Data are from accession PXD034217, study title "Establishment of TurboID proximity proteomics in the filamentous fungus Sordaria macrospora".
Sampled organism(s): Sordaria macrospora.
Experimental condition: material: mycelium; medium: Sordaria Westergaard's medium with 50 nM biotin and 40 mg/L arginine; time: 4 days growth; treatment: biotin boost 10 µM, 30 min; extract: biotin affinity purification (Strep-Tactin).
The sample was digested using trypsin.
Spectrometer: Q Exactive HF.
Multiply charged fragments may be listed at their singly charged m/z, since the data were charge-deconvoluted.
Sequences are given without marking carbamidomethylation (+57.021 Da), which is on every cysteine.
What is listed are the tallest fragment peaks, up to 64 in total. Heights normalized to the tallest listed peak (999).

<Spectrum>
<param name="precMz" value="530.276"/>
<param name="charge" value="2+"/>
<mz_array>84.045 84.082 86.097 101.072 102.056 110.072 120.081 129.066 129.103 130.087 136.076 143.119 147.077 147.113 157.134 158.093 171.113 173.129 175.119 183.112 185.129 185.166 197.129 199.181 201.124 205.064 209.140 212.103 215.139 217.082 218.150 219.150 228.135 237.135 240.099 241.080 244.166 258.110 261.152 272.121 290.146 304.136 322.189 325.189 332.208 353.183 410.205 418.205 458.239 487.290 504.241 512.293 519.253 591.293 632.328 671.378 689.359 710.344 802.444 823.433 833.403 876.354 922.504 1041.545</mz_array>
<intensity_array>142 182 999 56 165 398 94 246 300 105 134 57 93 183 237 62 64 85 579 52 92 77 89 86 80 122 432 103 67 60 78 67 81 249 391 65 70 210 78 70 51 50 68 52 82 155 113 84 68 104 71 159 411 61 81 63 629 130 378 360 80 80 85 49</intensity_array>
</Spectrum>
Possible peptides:
- EQLGLTQDR (0.99)
Cleavages seen: 6 of 8; Source protein: Pyruvate carboxylase (SMACR_05967, A0A8S8ZUM7); Species: Sordaria macrospora; Specificity: one end was not made by the enzyme
Annotated peaks: [(84.045, "immonium E-H2O"), (86.097, "immonium L/I"), (101.072, "immonium Q"), (102.056, "a1"), (143.119, "int(LG-CO)"), (158.093, "y1-NH3"), (171.113, "int(LG)"), (175.119, "y1"), (197.129, "int(LT-H2O)"), (215.139, "int(LT)"), (240.099, "b2-H2O"), (241.080, "b2-NH3"), (258.110, "b2"), (290.146, "y2"), (353.183, "b3-H2O"), (410.205, "b4-H2O"), (418.205, "y3"), (519.253, "y4"), (689.359, "y6"), (802.444, "y7")]